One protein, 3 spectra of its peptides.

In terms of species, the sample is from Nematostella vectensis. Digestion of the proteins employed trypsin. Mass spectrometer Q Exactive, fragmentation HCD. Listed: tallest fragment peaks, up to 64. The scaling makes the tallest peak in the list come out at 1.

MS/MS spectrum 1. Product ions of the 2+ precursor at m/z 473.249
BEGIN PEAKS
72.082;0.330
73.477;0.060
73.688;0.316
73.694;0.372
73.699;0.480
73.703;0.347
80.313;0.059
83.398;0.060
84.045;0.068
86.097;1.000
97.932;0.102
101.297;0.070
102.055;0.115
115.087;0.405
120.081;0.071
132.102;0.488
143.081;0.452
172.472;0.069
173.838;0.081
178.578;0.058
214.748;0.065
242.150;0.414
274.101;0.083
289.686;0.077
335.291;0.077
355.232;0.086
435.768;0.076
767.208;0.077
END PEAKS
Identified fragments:
m/z 86.097: Imm-L/I
m/z 132.102: y1
m/z 143.081: b1
m/z 242.150: b2
m/z 115.087: a1
m/z 72.082: Imm-V
m/z 102.055: Imm-E
m/z 355.232: b3
m/z 274.101: int. ADS
m/z 84.045: Imm-E-H2O
Proposed peptides:
- [Carbamyl]-VVIADSGEL	0.90

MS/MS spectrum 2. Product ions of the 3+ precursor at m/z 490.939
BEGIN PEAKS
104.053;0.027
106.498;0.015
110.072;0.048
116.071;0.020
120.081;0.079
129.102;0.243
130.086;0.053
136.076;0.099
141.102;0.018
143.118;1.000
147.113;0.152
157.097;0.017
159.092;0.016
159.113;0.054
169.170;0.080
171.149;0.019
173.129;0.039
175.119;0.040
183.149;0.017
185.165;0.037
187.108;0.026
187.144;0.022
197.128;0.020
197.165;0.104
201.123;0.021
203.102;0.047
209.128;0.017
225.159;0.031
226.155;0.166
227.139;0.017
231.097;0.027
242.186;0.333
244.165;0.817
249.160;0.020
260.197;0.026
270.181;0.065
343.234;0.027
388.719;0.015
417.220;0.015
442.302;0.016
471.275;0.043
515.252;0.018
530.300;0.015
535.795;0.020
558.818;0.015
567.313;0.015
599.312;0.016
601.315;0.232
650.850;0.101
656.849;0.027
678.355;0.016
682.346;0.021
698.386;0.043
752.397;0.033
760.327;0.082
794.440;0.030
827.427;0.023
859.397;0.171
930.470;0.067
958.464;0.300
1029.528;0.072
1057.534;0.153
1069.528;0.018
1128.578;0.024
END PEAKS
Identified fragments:
m/z 143.118: a1
m/z 244.165: y2
m/z 242.186: a2
m/z 129.102: y1-H2O
m/z 601.315: y10++
m/z 226.155: y2-H2O
m/z 147.113: y1
m/z 650.850: y11++
m/z 270.181: b2
m/z 130.086: y1-NH3
m/z 471.275: y8++
m/z 104.053: Imm-M
m/z 343.234: y3
m/z 1128.578: b9
m/z 535.795: y9++
m/z 197.128: int. VP
m/z 515.252: b8++
m/z 227.139: y2-NH3
m/z 442.302: y4
Proposed peptides:
- [Carbamidomethyl]-IVMELRDDVVPK	0.90

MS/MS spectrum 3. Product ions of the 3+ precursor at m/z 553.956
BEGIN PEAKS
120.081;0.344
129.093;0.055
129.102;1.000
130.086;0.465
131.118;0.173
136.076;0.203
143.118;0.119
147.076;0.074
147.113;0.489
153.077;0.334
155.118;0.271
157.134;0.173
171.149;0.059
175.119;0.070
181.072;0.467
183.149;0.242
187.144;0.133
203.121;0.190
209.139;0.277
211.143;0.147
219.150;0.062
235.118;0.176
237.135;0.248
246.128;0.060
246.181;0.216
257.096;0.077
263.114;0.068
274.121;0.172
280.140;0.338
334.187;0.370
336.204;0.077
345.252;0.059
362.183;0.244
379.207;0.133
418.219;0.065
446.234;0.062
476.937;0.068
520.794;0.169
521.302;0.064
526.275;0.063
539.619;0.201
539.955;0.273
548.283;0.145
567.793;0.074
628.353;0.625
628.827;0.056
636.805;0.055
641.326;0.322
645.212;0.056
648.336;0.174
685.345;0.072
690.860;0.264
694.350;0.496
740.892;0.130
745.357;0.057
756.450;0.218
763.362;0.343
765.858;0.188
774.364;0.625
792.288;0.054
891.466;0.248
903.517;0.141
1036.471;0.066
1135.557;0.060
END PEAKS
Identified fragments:
m/z 129.102: y1-H2O
m/z 147.113: y1
m/z 181.072: b1
m/z 130.086: y1-NH3
m/z 120.081: Imm-F
m/z 763.362: y7
m/z 280.140: b2
m/z 153.077: a1
m/z 641.326: y12++
m/z 690.860: y13++
m/z 891.466: y8
m/z 246.181: y2
m/z 648.336: y6
m/z 548.283: prec-NH3+++
m/z 379.207: b3
m/z 567.793: y11++
m/z 526.275: b4
m/z 446.234: y8++
m/z 345.252: y3
m/z 745.357: y7-H2O
Proposed peptides:
- [Carbamyl]-HVVFGSVKDGMDVVK	0.90

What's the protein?
Peptidyl-prolyl cis-trans isomerase (NEMVEDRAFT_v1g237586, A7SXN2).

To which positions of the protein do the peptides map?
IVMELRDDVVPK (19-30), HVVFGSVKDGMDVVK (125-139), VVIADSGEL (155-163).

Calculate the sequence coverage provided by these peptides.
Coverage by residue: 36 of 163 (22%).